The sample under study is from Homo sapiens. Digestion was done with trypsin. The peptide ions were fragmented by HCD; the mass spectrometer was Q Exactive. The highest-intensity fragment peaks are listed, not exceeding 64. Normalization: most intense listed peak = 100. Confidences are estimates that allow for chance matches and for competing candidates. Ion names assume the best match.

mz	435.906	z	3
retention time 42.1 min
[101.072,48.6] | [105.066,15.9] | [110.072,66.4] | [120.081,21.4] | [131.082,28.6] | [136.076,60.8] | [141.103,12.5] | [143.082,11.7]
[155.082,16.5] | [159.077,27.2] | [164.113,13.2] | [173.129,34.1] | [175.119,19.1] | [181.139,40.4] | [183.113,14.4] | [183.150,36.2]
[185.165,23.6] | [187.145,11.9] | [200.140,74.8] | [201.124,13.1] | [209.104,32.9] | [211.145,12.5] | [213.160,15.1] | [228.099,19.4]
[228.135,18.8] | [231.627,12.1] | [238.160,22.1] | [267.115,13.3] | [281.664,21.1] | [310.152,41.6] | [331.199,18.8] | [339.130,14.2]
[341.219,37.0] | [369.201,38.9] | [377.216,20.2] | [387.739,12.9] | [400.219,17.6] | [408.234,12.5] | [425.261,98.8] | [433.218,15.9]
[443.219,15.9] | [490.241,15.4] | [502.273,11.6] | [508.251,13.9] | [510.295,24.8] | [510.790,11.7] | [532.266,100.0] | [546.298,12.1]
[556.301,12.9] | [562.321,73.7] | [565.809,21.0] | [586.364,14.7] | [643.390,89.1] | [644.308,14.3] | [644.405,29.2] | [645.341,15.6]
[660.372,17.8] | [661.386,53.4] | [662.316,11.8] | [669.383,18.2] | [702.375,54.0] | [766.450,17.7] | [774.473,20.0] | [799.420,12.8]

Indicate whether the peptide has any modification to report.
Yes, it has a heavy SILAC label on R12.

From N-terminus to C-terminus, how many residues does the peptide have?
12 amino acid residues.

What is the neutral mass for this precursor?
In daltons, 1304.696, from (m/z − 1.00728) × 3.

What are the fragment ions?
181.14 is y1+ +R(+6.02); 425.26 is y3+ +PF; 562.32 is y4+ +H; 281.66 is y4++; 661.39 is y5+ +V; 331.20 is y5++; 774.47 is y6+ +L; 387.74 is y6++; 510.30 is y9++ +GST; 159.08 is b2+ +AS; 164.11 is y1-NH3+; 408.23 is y3-NH3+; 565.81 is y10-NH3++; 131.08 is a2+; 101.07 is Imm-Q; 110.07 is Imm-H; 120.08 is Imm-F

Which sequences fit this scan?
ASQGSTLVHPFR(+6.02) (99%)

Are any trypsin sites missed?
Zero missed sites.

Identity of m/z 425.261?
At m/z 425.261: y3+, corresponding to the last 3 residues (PFR), charge 1+.

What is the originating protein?
Nucleolar protein 14 (NOP14, P78316), residues 628 to 639.

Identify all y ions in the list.
y1, y3, y4, y5, y6 and y9.